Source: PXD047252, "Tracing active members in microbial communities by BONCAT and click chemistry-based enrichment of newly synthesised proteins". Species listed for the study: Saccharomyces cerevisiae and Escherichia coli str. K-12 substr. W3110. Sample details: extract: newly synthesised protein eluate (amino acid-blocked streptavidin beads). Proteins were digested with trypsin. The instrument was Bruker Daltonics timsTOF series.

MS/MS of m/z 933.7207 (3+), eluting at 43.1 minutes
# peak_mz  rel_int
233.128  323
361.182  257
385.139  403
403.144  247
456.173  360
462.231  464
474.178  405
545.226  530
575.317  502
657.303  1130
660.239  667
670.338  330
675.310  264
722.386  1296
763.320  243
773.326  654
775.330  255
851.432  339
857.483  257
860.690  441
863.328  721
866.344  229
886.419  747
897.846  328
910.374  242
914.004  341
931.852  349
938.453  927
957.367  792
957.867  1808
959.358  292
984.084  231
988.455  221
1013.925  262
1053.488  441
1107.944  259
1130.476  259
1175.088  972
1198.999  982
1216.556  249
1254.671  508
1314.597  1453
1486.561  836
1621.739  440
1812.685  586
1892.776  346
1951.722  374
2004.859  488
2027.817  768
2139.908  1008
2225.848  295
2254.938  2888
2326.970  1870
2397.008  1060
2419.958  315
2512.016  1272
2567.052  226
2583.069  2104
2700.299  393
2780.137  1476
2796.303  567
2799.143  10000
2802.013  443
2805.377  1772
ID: TDADAADLITSDC[Carbamidomethyl]DPYDSEFITGER with a sodium ion in place of a proton (+21.982 Da); the site is not settled
Reliability: fairly high, 90%
Protein match: Isocitrate lyase (aceA, P0A9G6)
Position in protein: 233-257
Neutral mass: 2798.140 Da
Annotation: {"y3": 361.182, "y4": 462.231, "y5": 575.317, "y6": 722.386, "y7": 851.432, "y8": 938.453, "y9": 1053.488, "y10": 1216.556, "y11^2": 657.303, "y14^2": 863.328, "y15": 1812.685, "y16^2": 957.367, "y17^2": 1013.925, "y18": 2139.908, "y19": 2254.938, "y21": 2397.008, "y21^2": 1198.999, "y22": 2512.016, "y23": 2583.069, "b4": 403.144, "b5": 474.178, "b6": 545.226, "b7": 660.239, "b8": 773.326, "b9": 886.419, "b14": 1486.561, "y15-H2O^2": 897.846, "b4-H2O": 385.139, "b5-H2O": 456.173, "p": 2799.143}